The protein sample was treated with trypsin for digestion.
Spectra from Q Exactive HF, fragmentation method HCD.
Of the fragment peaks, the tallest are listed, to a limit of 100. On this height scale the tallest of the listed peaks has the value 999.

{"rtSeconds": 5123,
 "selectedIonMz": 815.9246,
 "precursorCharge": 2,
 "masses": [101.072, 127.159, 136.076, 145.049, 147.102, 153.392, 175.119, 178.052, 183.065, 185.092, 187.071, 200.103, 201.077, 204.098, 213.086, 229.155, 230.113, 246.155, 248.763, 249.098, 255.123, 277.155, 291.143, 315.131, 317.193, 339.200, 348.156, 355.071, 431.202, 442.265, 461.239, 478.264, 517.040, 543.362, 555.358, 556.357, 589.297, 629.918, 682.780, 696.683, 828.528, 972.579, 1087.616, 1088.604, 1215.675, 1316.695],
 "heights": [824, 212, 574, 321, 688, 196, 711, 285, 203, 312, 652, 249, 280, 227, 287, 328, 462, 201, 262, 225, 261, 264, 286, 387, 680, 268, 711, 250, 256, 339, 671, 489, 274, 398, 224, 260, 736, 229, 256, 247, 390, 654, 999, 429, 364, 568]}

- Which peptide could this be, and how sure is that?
  1) DAQTQDGSTALLIAAR (0.99)

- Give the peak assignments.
  175.119	y1
246.155	y2
317.193	y3
543.362	y5
828.528	y8
972.579	y10
1087.616	y11
1215.675	y12
1316.695	y13
187.071	b2
315.131	b3
101.072	Imm-Q

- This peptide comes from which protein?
  Heterokaryon incompatibility domain-containing protein (CHLRE_05g245500v5, A0A2K3DS71), residues 1088 to 1103.

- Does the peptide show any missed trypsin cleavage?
  Zero missed sites.

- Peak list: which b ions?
  b2 and b3.

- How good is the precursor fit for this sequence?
  Theoretical m/z = 815.9234, thus error = +1.5 ppm.